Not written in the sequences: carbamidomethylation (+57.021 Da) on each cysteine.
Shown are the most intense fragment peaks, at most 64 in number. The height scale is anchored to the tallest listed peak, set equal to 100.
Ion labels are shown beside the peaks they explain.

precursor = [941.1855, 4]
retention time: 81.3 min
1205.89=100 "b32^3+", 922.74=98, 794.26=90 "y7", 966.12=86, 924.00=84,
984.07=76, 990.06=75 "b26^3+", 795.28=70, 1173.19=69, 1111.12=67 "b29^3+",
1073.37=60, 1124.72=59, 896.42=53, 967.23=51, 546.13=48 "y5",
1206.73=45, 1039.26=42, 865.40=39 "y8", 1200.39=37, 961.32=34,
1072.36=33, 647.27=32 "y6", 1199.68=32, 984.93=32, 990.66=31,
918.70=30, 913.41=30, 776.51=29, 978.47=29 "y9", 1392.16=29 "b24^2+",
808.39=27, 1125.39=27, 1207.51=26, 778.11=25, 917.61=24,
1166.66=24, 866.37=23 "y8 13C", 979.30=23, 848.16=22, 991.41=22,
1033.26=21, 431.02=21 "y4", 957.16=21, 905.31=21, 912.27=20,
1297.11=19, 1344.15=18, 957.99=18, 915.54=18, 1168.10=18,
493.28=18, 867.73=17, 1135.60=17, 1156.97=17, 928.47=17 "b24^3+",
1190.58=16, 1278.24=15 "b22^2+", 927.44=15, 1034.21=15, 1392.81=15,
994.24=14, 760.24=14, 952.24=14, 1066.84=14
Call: LCHMTLSHDNTGPDPSWDVEYVEVIAFTDNAVK selected as M+1, probability 40%; or LCHMTLSHDN[+0.9840]TGPDPSWDVEYVEVIAFTDNAVK, probability 35%
Precursor neutral mass: 3760.713 Da (M+1 peak)

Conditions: Proteolysis was carried out with trypsin. MS/MS fragmentation: CID. Fragment m/z values are accurate only to about 0.5.